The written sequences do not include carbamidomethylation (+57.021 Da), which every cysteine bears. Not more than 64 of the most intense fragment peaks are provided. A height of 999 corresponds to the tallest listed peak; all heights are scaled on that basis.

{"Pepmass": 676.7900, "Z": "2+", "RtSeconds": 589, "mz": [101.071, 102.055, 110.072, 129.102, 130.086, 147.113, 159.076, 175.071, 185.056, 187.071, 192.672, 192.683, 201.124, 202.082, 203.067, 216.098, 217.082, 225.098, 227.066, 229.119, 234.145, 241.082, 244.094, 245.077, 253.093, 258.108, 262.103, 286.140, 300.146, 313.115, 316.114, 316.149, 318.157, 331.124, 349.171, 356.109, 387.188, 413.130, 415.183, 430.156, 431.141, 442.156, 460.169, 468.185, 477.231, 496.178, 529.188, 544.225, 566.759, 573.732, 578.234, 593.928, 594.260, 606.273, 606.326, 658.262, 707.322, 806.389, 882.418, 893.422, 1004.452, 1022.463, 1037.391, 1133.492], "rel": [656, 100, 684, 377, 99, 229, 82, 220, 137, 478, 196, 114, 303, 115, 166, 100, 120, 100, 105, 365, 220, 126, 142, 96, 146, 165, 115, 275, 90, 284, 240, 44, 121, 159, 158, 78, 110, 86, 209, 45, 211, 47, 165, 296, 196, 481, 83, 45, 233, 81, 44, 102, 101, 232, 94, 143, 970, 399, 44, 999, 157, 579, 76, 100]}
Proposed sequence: N(+0.98)SQESVTEQDSK
Probability: 85%
Modifications: deamidation on N1
Calculated mass: 1351.5739 Da
Observed mass: 1351.565 Da
Peak labels:
  147.113 y1+
  234.145 y2+
  349.171 y3+
  477.231 y4+
  606.273 y5+
  707.322 y6+
  806.389 y7+
  893.422 y8+
  1022.463 y9+
  203.067 b2+
  331.124 b3+
  460.169 b4+
  129.102 y1-H2O+
  130.086 y1-NH3+
  1004.452 y9-H2O+
  1133.492 y10-NH3+
  566.759 y10-H2O++
  185.056 b2-H2O+
  313.115 b3-H2O+
  442.156 b4-H2O+
  529.188 b5-H2O+
  175.071 a2+
  201.124 VT internal
  216.098 SQ internal
  217.082 ES internal
  244.094 QD internal
  258.108 QE internal
  316.149 ESV internal
  101.071 immonium Q
  102.055 immonium E

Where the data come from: Sample origin: Homo sapiens. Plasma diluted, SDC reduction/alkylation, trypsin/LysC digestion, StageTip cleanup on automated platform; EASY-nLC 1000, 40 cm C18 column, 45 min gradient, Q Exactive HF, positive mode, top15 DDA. Sample conditions: material: blood plasma; clinical group: obesity; extract: undepleted plasma digest. Fragmentation = HCD.